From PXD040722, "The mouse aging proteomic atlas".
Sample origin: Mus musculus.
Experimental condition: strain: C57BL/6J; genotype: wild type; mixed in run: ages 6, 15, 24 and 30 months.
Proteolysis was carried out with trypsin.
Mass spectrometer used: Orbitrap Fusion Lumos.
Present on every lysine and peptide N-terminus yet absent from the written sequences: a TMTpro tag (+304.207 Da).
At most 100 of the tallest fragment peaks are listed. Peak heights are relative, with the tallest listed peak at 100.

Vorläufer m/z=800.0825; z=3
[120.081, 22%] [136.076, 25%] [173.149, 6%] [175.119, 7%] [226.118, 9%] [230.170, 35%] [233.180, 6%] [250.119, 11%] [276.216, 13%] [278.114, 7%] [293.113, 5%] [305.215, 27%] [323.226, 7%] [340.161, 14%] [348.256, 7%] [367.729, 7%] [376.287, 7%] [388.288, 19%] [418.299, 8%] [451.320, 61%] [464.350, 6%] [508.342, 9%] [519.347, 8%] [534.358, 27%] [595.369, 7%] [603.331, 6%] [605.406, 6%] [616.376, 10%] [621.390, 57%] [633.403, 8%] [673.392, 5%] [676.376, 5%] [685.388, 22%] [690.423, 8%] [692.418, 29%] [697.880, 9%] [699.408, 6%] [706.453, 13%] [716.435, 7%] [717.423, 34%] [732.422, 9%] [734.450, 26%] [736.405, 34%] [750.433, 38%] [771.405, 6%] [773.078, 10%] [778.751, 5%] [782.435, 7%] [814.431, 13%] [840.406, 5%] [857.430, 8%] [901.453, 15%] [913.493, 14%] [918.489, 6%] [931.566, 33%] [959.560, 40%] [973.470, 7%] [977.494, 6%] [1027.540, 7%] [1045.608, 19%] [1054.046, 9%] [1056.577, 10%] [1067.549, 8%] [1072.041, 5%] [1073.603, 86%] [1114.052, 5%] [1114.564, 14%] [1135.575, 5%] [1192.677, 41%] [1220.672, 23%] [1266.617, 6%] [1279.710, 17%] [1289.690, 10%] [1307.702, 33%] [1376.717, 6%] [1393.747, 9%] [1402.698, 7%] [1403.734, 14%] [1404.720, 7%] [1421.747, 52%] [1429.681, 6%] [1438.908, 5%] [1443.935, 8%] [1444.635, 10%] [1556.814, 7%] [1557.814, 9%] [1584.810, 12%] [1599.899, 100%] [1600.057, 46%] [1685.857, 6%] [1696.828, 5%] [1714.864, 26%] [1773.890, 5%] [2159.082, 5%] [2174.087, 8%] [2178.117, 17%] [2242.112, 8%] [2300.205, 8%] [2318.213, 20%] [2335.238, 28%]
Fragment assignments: b7 (1073.60) | y1 (451.32) | y3-CH4SO (621.39) | b10 (1421.75) | a8 (1192.68) | b6 (959.56) | y4-CH4SO (750.43) | b4-NH3 (717.42) | b9 (1307.70) | a6 (931.57) | y2-CH4SO (534.36) | whole tag (305.22) | b4 (734.45) | immonium Y (136.08) | b8 (1220.67) | y3 (685.39) | immonium F (120.08) | a7 (1045.61) | a9 (1279.71) | b10-H2O (1403.73) | internal PQN (340.16) | y7-CH4SO (1114.56) | y5-CH4SO (913.49) | a4 (706.45) | y4 (814.43) | b11 (1584.81) | b3-NH3 (616.38) | b9-H2O (1289.69) | b7-NH3 (1056.58) | a10 (1393.75) | a11+i (1557.81) | b3 (633.40) | b12(2+) (857.43) | b4(2+) (367.73) | b10-NH3 (1404.72) | y6-CH4SO (1027.54) | b4-H2O (716.44) | a11 (1556.81) | a3 (605.41) | y5 (977.49) | b12-NH3 (1696.83) | p-CH4SO(3+) (778.75)
Possible identities:
* RTATPQNFSNYESM[Oxidation]K	0.99
Mods: oxidation on M14; Molecular formula: C91[13C]14H166N24[15N]4O33S; Error: +0.5 ppm; Intensity explained: 56%; Backbone bonds with an ion: 10 of 14; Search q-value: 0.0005; Protein match: Acyl-coenzyme A synthetase ACSM3, mitochondrial (Acsm3, Q3UNX5); Location: 27-41; Residues whose order the peaks leave open: R1-A3, P5-Q6, S13-M14